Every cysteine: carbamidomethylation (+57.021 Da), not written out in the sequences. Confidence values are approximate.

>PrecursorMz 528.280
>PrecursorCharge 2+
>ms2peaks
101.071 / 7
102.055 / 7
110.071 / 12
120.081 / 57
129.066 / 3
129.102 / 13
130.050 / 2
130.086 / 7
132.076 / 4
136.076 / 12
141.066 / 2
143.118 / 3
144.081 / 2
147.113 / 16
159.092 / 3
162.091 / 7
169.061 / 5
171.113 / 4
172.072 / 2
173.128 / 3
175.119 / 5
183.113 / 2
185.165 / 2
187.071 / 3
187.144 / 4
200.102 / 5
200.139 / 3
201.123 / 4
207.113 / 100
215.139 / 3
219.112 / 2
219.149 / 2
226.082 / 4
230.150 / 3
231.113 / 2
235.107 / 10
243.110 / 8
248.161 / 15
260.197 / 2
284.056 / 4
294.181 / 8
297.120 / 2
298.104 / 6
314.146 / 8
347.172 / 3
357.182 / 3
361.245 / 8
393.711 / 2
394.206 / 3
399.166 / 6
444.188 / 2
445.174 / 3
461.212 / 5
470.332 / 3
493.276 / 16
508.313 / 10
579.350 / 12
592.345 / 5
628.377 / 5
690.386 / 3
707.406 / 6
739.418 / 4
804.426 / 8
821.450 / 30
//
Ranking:
1) SFNQAFLTK (99%)
Formula: C49H74N12O14
Matched intensity: 66%
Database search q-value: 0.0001
From protein: N-alpha-acetyltransferase 15, NatA auxiliary subunit b (naa15b, A0A0R4I9S5)
Residues: 748-756
Measured neutral mass: 1054.545 Da
Residues whose order the peaks leave open: S1-F2
Annotated peaks: 101.071 is Imm-Q, 120.081 is Imm-F, 129.102 is y1-H2O, 130.086 is y1-NH3, 147.113 is y1, 187.144 is internal-LT-CO, 200.102 is internal-QA, 207.113 is a2, 215.139 is internal-LT, 219.112 is internal-AF, 230.150 is y2-H2O, 235.107 is b2, 243.110 is internal-NQ, 248.161 is y2, 314.146 is internal-NQA, 347.172 is internal-QAF, 361.245 is y3, 461.212 is internal-FNQA, 508.313 is y4, 579.350 is y5, 690.386 is y6-NH3, 707.406 is y6, 804.426 is y7-NH3, 821.450 is y7

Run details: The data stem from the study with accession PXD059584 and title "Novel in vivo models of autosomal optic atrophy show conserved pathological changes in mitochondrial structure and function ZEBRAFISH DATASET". Source species: Danio rerio. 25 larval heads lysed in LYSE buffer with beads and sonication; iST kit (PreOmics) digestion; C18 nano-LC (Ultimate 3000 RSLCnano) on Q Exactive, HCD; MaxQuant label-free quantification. Conditions of this sample: material: larval heads. Digestion: trypsin. Measured on Q Exactive. Fragment m/z values are singly charged equivalents where a charge could be assigned, and as recorded otherwise.